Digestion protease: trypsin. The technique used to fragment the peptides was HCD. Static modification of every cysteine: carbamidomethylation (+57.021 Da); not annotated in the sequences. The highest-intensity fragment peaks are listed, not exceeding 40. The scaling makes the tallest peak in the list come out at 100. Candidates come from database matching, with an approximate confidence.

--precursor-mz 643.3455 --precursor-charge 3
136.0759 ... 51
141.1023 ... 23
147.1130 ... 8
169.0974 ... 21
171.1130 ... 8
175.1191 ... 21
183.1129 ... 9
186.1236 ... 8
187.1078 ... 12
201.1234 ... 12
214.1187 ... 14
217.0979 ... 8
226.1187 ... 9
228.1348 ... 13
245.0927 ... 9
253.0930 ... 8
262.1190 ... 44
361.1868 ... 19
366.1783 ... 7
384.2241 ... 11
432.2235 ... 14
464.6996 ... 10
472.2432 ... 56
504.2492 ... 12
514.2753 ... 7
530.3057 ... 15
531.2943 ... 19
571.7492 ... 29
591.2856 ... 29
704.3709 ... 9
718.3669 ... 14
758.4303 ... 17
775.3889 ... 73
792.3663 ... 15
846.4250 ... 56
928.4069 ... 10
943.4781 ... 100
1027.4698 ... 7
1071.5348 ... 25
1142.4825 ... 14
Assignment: FNVAVINVGAPAGGMNAAVR (confidence 99%)
Monoisotopic mass: 1927.0098 Da | Precursor error: +2.5 ppm | Matched intensity: 68% | Cleavages seen: 11 of 19 | Precursor neutral mass: 1927.015 Da | Stretches of unproven order: F1-N2, I6-V8, G9-A10, G14-M15, N16-V19
Annotated peaks:
943.48 y10
775.39 y8
472.24 y10 2+
846.43 y9
262.12 b2
1071.53 y12
141.10 int AP-CO
169.10 int AP
175.12 y1
531.29 b5
361.19 b3
530.31 y5
432.22 b4
718.37 y7
214.12 int NV
228.13 int IN
384.22 int NVAV
245.09 b2-NH3
226.12 int GAP
171.11 int VA
186.12 int NV-CO